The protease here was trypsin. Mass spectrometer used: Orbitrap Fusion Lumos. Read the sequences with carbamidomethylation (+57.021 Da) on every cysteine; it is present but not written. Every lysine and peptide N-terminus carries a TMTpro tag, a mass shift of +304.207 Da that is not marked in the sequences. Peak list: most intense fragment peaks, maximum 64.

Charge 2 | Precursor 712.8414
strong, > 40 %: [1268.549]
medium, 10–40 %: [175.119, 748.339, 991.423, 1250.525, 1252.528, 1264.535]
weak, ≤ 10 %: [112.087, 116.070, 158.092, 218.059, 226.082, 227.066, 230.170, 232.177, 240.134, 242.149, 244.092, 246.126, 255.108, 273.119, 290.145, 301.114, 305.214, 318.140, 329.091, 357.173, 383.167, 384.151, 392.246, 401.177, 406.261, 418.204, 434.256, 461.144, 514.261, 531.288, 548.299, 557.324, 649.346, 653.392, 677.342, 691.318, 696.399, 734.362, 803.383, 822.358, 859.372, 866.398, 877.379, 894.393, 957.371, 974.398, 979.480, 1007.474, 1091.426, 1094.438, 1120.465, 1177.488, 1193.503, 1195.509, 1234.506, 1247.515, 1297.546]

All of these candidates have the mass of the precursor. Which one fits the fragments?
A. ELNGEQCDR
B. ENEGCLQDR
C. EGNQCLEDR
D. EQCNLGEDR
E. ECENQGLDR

Option: B; peptide: ENEGCLQDR.

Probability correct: 0.99
Fragment assignments:
175.12,y1
290.15,y2
418.20,y3
531.29,y4
691.32,y5
748.34,y6
877.38,y7
991.42,y8
434.26,b1
548.30,b2
677.34,b3
734.36,b4
894.39,b5
1007.47,b6
158.09,y1-NH3
273.12,y2-NH3
401.18,y3-NH3
514.26,y4-NH3
859.37,y7-H2O
974.40,y8-NH3
406.26,a1
649.35,a3
866.40,a5
979.48,a6
301.11,internal NEG
461.14,internal NEGC
112.09,R-NH3 immonium
305.21,whole tag